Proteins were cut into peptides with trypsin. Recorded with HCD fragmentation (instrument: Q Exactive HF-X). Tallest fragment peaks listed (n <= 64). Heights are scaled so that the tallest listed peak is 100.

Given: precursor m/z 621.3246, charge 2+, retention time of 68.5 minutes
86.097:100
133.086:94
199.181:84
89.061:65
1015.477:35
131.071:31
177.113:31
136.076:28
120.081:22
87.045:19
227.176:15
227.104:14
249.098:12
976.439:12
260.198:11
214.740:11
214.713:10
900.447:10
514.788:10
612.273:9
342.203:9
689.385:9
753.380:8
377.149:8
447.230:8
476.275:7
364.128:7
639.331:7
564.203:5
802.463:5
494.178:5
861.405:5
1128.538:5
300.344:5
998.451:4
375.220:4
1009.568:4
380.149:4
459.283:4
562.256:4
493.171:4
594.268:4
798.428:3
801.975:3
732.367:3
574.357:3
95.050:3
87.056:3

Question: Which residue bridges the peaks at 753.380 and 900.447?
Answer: gap=147.067; residue=phenylalanine (F); residue mass=147.068

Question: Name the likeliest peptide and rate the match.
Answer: LIDFNYTDLK, probability 0.99

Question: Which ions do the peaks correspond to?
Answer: L/I immonium = 86.097, a2 = 199.181, y8 = 1015.477, Y immonium = 136.076, F immonium = 120.081, b2 = 227.176, y2 = 260.198, y7 = 900.447, b3 = 342.203, y6 = 753.380, internal DFN = 377.149, y4 = 476.275, y5 = 639.331, y8-NH3 = 998.451, y3 = 375.220, internal YTD = 380.149, N immonium = 87.056

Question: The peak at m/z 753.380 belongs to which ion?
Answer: m/z 753.380 is labelled y6, which refers to the last 6 residues (NYTDLK), charge 1+.

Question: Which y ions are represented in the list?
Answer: y2, y3, y4, y5, y6, y7 and y8.

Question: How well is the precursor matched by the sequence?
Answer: Since the calculated m/z is 621.3243, the error works out to +0.6 ppm.

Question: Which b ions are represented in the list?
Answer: b2 and b3.